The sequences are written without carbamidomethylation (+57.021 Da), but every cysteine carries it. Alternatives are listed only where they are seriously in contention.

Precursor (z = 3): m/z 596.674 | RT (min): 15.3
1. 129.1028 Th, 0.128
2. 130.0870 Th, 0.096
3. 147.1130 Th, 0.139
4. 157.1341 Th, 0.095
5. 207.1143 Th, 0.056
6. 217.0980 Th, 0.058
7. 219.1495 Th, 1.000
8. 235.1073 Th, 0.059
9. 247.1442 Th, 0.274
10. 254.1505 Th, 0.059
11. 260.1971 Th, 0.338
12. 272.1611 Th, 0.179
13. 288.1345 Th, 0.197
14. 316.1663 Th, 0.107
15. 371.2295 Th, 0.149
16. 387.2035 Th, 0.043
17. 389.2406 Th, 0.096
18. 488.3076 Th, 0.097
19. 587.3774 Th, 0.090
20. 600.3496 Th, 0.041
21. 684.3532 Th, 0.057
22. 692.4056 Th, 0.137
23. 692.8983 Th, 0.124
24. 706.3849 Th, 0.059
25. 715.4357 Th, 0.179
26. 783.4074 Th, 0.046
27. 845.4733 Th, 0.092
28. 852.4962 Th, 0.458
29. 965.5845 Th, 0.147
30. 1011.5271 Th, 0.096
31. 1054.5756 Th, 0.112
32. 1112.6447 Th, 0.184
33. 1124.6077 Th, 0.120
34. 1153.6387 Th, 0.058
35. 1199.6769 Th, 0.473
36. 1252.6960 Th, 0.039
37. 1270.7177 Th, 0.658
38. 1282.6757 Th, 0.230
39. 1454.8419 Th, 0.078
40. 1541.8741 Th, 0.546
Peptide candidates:
  VFSAIASFLHQVVELK [very high, 99%]
Formula: C85H134N20O22 | Share of listed intensity explained: 82% | Backbone bonds with an ion: 14 of 15
Peak assignments:
- 129.1028: y1-H2O
- 130.0870: y1-NH3
- 147.1130: y1
- 207.1143: int FS-CO
- 217.0980: int FS-H2O
- 219.1495: a2
- 235.1073: int FS
- 247.1442: b2
- 254.1505: int SAI-H2O
- 260.1971: y2
- 272.1611: int SAI
- 316.1663: b3-H2O
- 371.2295: y3-H2O
- 387.2035: b4-H2O
- 389.2406: y3
- 488.3076: y4
- 587.3774: y5
- 600.3496: y10^2
- 692.4056: y12^2
- 715.4357: y6
- 852.4962: y7
- 965.5845: y8
- 1112.6447: y9
- 1199.6769: y10
- 1252.6960: y11-H2O
- 1270.7177: y11
- 1454.8419: y13
- 1541.8741: y14

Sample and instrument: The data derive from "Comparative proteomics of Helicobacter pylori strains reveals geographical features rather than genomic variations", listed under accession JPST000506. Recorded for this sample: organism: Helicobacter pylori. The enzyme used for digestion was trypsin.